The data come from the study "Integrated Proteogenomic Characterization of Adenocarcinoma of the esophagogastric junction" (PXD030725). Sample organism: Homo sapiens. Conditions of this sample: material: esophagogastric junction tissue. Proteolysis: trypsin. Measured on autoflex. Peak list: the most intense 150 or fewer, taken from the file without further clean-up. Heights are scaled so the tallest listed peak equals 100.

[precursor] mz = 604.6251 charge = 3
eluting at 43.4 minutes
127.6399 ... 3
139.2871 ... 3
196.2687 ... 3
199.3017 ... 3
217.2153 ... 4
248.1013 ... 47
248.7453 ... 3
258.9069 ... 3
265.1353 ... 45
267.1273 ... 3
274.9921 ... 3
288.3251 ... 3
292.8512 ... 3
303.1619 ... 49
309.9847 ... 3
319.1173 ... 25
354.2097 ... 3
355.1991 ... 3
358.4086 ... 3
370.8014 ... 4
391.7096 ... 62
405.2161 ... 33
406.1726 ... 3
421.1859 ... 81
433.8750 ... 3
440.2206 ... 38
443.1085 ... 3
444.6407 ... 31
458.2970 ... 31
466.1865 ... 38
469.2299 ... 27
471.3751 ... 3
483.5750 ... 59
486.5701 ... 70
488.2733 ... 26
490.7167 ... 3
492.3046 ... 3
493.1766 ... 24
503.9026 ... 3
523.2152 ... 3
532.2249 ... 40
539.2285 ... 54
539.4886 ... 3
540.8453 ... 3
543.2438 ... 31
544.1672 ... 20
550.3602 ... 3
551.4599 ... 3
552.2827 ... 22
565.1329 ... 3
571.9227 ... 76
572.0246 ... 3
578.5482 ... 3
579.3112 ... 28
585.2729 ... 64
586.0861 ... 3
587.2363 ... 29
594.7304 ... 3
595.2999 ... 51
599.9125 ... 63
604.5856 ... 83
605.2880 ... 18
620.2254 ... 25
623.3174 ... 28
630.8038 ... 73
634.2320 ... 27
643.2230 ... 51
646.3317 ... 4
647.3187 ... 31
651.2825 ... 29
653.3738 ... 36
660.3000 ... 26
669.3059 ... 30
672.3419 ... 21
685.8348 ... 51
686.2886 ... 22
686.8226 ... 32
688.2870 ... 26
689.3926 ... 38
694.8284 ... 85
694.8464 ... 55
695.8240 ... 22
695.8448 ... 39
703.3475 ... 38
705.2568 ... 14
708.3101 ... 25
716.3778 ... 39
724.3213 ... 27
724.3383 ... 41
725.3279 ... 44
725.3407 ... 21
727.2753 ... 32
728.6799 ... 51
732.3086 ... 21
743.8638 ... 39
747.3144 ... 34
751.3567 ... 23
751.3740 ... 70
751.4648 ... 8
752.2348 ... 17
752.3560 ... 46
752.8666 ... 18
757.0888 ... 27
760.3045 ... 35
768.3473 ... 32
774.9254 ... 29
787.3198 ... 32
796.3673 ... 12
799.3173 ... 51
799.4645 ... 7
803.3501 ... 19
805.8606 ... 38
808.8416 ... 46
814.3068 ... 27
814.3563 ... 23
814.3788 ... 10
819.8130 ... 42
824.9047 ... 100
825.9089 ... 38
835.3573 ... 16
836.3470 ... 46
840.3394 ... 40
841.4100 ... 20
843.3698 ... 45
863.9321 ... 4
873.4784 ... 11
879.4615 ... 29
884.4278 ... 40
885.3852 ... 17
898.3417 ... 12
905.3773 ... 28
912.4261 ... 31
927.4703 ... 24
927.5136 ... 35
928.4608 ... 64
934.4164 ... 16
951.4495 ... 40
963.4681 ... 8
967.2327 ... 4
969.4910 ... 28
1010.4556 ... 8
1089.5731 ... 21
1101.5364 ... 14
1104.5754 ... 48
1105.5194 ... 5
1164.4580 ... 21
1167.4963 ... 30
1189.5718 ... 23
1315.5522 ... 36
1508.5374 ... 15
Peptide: YFLQATHVQPDDIGAH (prob. 90%)
Mods: none; Elemental formula: C82H118N22O25; Monoisotopic mass: 1810.8638 Da; Mass error: -5.7 ppm; Matched intensity: 13%; Bond coverage: 7 of 15; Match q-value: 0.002; Protein match: Protein O-mannosyl-transferase TMTC3 (TMTC3, Q6ZXV5); Species: Homo sapiens
Matched peaks: [(552.2827, "b4"), (623.3174, "b5"), (630.8038, "y12 2+"), (685.8348, "y13-H2O 2+"), (694.8284, "y13 2+"), (724.3213, "y7"), (751.3740, "y14 2+"), (824.9047, "y15 2+"), (835.3573, "y8-NH3"), (934.4164, "y9-NH3"), (951.4495, "y9"), (1189.5718, "y11")]